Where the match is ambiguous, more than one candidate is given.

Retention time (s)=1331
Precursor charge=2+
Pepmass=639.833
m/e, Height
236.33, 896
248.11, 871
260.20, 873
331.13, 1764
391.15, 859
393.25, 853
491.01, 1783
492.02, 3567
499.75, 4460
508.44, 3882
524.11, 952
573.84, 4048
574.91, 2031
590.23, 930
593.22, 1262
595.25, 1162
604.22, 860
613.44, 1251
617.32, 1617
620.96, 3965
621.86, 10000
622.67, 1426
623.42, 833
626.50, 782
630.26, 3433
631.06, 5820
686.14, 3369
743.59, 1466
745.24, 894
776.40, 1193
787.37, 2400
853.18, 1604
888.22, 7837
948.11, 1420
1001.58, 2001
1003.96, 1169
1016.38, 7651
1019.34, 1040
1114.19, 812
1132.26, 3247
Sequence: MMQTTNQIALK, probability 99%
Source protein: Aspartate carbamoyltransferase (pyrB, A0A2T5IL26)
Taxon: Trichococcus patagoniensis
Precursor neutral mass: 1277.651 Da
Matched peaks: y8 888.22 | y9 1016.38 | parent-H2O^2 631.06 | y9^2 508.44 | b4 492.02 | y6 686.14 | b10 1132.26 | y7 787.37 | y3 331.13 | b8 948.11 | b5 593.22 | b9 1019.34 | y2 260.20 | b3 391.15

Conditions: The sample was taken from Trichococcus patagoniensis. Conditions of this sample: strain: DSM 18806T; material: cells; treatment: growth at 30 °C; extract: French press lysate, in-gel tryptic digest; fraction: gel slice c. Digestion of the proteins employed trypsin. How were the spectra acquired? On LTQ Orbitrap, using CID. Fragment tolerance: 0.5 m/z.